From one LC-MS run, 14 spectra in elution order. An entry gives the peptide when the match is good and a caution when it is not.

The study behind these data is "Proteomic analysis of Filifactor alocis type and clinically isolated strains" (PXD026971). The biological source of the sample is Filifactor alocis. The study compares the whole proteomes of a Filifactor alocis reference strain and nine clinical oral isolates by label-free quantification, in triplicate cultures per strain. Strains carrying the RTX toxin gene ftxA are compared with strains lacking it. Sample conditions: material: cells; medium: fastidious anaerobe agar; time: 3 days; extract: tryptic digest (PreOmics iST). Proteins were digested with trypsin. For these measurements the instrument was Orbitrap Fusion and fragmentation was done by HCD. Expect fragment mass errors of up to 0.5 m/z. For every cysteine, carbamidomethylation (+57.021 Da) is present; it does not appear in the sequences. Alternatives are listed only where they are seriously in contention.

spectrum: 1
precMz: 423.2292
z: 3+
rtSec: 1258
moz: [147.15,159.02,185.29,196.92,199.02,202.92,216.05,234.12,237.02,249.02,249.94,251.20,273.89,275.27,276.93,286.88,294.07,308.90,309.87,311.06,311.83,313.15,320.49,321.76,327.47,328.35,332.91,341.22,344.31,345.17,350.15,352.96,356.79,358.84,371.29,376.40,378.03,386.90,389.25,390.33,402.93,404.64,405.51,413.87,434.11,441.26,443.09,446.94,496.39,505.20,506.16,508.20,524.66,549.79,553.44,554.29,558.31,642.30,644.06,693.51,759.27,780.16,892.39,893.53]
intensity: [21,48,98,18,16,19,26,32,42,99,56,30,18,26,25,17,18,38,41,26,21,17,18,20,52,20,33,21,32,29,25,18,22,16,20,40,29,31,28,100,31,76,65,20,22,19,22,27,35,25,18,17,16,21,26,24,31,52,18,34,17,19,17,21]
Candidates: {"YIVIHHAEASK": "80%"}
Observed mass: 1266.666 Da
Peaks accounted for: y1 (147.15); y2 (234.12); y4 (434.11); y5 (505.20); y6 (642.30); y6++ (321.76); y7++ (390.33); y8 (892.39); y8++ (446.94); y9++ (496.39); b3 (376.40); y2-H2O (216.05); a2 (249.02)

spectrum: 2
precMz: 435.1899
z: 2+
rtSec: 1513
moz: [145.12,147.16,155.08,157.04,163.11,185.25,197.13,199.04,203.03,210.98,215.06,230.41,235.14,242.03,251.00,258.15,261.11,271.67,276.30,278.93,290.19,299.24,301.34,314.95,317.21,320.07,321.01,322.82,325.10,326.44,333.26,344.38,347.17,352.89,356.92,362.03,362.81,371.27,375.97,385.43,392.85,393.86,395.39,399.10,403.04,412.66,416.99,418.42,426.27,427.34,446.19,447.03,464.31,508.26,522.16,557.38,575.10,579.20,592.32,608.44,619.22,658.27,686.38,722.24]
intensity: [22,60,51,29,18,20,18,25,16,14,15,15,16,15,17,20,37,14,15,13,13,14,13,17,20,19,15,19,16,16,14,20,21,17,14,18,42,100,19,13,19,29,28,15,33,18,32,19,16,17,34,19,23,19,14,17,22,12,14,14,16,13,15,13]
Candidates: not identified
Observed mass: 868.365 Da

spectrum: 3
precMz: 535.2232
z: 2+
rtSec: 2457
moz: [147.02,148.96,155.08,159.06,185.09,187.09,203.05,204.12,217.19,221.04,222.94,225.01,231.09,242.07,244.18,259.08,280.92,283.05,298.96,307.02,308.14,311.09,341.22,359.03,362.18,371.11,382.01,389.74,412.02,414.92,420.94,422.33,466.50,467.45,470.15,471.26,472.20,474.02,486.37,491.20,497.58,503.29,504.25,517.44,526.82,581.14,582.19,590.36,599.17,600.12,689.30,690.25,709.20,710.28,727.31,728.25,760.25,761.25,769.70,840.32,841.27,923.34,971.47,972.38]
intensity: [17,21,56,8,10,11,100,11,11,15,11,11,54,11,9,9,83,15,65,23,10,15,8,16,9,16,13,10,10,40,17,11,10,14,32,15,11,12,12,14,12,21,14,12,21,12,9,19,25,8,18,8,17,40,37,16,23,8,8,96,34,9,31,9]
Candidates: no reliable match
Observed mass: 1068.432 Da

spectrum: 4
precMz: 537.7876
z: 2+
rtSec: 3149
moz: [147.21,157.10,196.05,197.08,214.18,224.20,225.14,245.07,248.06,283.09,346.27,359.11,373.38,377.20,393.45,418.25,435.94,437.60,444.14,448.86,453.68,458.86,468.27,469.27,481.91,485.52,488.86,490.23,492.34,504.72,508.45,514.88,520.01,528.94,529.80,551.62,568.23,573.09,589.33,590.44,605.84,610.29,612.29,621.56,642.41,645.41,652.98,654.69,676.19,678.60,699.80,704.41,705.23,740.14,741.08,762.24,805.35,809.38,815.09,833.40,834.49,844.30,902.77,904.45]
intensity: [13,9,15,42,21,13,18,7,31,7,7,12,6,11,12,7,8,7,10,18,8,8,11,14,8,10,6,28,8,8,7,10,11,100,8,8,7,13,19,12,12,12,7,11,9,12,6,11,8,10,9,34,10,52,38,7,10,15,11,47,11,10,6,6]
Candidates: {"QIEDVLETK": "99%"}
Formula: C46H79N11O18; Error: +0.2 ppm; Observed mass: 1073.561 Da
Peaks accounted for: y1 (147.21); y2 (248.06); y3 (377.20); y4 (490.23); y5 (589.33); y6 (704.41); y7 (833.40); b2-H2O (224.20); b2-NH3 (225.14); b4-H2O (468.27); b4-NH3 (469.27); b5-NH3 (568.23); b7-H2O (809.38); a2 (214.18); parent-H2O++ (528.94); y6 M+1 (705.23); y7 M+1 (834.49)

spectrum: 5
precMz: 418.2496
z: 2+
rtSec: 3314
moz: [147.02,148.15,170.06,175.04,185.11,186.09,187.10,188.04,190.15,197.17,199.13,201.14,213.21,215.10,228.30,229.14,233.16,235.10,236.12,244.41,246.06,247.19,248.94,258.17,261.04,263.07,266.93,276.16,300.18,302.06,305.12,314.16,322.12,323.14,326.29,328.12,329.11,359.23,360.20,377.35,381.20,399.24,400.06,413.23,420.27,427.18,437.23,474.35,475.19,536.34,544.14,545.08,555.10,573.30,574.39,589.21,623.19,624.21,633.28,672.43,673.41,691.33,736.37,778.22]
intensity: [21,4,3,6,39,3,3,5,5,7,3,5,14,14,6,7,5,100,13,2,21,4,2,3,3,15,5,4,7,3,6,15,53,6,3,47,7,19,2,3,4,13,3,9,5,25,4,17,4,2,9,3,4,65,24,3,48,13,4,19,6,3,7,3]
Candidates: {"YVVDLVK": "95%"}
Formula: C40H66N8O11; Error: -0.5 ppm; Observed mass: 834.485 Da
Peaks accounted for: y1 (147.02); y2 (246.06); y3 (359.23); y4 (474.35); y5 (573.30); y6 (672.43); b2 (263.07); a2 (235.10); y3 M+1 (360.20); y4 M+1 (475.19); y5 M+1 (574.39); y6 M+1 (673.41)

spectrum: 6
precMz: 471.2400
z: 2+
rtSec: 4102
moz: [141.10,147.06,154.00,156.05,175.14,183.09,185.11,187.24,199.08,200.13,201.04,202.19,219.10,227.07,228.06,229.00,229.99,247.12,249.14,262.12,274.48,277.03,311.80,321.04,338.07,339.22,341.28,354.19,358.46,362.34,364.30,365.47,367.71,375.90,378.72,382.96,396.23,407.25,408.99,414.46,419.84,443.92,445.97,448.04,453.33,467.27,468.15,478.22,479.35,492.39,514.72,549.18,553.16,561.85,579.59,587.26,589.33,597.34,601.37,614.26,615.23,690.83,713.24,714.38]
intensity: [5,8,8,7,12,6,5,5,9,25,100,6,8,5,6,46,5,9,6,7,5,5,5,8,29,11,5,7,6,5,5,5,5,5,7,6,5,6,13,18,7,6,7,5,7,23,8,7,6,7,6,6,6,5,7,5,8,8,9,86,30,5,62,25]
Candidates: {"DLVFEYR": "85%"}
Formula: C44H64N10O13; Error: +0.0 ppm; Observed mass: 940.465 Da
Peaks accounted for: y1 (175.14); y2 (338.07); y3 (467.27); y4 (614.26); y5 (713.24); b2 (229.00); a2 (201.04); y3 M+1 (468.15); y4 M+1 (615.23); y5 M+1 (714.38)

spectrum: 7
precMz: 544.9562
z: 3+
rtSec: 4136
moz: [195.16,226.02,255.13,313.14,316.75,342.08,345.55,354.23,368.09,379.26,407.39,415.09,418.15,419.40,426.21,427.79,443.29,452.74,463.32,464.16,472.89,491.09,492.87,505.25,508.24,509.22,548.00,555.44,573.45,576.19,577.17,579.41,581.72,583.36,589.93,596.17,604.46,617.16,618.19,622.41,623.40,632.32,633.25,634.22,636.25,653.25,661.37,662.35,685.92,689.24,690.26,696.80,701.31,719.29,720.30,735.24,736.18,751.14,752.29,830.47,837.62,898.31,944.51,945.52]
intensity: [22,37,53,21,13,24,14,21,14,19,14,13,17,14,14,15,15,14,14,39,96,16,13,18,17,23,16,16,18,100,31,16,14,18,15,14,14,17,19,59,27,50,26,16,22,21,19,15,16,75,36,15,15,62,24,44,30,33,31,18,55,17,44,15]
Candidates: {"GHFYALPQSPQLFK": "95%"}
Formula: C79H113N19O19; Error: +0.5 ppm; Observed mass: 1631.847 Da
Peaks accounted for: y5 (632.32); y5++ (316.75); y6 (719.29); y8 (944.51); y8++ (472.89); b3 (342.08); b4 (505.25); b5 (576.19); b6 (689.24); y6-H2O (701.31); b5 M+1 (577.17); y5 M+1 (633.25); b6 M+1 (690.26); y6 M+1 (720.30); y8 M+1 (945.52)

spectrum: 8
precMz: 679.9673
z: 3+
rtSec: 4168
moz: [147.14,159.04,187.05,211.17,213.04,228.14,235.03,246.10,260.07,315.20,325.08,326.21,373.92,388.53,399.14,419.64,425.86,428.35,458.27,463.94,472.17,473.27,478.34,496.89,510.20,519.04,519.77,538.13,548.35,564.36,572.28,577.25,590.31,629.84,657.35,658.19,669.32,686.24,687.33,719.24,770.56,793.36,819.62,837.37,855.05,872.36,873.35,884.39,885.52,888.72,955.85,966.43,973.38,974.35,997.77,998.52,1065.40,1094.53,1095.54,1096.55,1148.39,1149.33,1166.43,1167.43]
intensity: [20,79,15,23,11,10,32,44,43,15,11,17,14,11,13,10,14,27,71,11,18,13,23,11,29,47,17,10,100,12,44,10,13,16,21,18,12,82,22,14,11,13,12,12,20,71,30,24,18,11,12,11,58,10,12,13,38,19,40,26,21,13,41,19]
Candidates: no peptide assigned
Observed mass: 2036.880 Da

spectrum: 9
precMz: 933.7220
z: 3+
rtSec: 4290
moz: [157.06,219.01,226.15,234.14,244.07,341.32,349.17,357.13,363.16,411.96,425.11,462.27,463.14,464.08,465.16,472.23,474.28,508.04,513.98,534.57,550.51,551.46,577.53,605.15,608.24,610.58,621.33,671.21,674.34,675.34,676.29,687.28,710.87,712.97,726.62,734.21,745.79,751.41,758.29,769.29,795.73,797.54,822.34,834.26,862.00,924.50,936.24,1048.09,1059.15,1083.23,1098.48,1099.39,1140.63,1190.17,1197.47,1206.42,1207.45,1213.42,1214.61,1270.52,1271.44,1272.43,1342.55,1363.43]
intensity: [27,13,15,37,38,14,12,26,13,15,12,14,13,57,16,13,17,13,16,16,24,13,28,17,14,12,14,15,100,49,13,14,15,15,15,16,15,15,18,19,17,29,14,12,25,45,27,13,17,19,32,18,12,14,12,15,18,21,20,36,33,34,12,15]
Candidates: no confident match
Observed mass: 2798.144 Da

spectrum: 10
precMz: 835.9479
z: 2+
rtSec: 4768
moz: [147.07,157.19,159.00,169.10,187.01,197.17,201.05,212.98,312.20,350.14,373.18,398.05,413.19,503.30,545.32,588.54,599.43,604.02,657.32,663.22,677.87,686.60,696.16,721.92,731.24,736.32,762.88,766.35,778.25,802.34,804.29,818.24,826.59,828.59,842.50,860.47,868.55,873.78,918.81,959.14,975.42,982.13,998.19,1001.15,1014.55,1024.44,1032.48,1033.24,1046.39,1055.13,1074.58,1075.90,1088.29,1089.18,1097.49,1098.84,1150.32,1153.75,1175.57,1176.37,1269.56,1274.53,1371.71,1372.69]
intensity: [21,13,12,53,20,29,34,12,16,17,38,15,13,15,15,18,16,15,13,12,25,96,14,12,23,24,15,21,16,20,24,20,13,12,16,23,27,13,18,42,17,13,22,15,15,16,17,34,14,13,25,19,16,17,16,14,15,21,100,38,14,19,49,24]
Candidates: {"GELPVTDVETEIQLK": "95%"}
Formula: C73H123N17O27; Error: +2.3 ppm; Observed mass: 1669.881 Da
Peaks accounted for: y1 (147.07); y7 (860.47); y9 (1074.58); y10 (1175.57); y10++ (588.54); y11 (1274.53); y12 (1371.71); y12++ (686.60); b2 (187.01); b2-H2O (169.10); a2 (159.00); y12 M+1 (1372.69)

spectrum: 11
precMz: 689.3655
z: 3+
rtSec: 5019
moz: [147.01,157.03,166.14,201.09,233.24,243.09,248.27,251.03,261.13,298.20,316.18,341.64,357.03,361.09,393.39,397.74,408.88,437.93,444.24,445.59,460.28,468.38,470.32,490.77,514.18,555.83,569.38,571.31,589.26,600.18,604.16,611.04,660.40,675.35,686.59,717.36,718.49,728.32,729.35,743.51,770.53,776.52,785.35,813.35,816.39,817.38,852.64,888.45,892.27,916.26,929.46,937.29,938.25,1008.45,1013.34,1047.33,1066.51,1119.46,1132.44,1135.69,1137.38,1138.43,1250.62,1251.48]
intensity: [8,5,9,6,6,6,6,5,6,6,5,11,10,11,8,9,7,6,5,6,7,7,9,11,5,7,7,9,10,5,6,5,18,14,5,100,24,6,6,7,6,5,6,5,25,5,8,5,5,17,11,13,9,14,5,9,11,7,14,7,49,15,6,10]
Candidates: no peptide assigned
Observed mass: 2065.075 Da

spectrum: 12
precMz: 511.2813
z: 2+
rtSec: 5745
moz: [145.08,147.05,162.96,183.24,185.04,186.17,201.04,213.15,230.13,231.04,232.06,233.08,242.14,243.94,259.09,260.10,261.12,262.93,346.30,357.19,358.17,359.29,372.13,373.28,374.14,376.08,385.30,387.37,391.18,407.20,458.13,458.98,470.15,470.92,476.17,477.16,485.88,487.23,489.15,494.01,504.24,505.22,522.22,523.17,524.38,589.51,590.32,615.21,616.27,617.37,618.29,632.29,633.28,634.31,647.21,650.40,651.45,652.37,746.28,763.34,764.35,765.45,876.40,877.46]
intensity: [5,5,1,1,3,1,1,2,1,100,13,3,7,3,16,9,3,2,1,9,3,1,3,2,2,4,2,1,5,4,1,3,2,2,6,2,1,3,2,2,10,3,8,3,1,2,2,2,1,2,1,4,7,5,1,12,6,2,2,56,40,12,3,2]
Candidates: not identified
Observed mass: 1020.548 Da

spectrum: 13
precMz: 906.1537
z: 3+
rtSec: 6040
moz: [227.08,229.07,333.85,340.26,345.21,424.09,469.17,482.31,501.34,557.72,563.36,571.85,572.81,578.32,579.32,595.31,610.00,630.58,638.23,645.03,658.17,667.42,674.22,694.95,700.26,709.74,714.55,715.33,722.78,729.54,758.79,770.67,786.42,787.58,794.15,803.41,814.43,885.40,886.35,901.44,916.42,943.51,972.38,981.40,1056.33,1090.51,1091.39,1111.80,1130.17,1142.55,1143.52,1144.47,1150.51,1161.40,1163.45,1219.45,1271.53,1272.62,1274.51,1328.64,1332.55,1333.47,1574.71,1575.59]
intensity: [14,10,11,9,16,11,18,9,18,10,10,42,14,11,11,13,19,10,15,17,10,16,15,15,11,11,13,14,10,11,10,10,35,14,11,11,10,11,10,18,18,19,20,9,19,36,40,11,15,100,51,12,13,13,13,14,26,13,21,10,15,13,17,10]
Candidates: {"KYPQQQIAFDLIEPEIEATLLEK": "90%"}
Formula: C125H198N28O39; Error: +0.8 ppm; Observed mass: 2715.439 Da
Peaks accounted for: y6 (674.22); y7 (803.41); y8 (916.42); y10 (1142.55); y10++ (571.85); y11 (1271.53); y17++ (972.38); b10 (1219.45); b11 (1332.55); b13 (1574.71); b15++ (901.44); y19-H2O++ (1091.39); y10 M+1 (1143.52); y11 M+1 (1272.62); b11 M+1 (1333.47); b13 M+1 (1575.59)

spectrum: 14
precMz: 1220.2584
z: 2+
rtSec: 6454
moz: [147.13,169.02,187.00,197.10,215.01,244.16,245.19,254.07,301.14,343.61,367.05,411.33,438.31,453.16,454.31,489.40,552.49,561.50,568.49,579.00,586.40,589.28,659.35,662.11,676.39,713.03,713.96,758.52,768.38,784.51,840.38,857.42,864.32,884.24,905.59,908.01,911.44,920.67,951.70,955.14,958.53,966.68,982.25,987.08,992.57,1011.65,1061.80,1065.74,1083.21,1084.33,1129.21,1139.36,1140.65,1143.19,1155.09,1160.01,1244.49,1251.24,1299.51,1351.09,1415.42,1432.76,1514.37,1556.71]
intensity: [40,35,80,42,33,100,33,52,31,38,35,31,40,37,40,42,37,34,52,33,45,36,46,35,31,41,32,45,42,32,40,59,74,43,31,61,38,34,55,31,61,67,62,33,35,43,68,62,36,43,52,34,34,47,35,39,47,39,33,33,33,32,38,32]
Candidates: none found
Observed mass: 2438.502 Da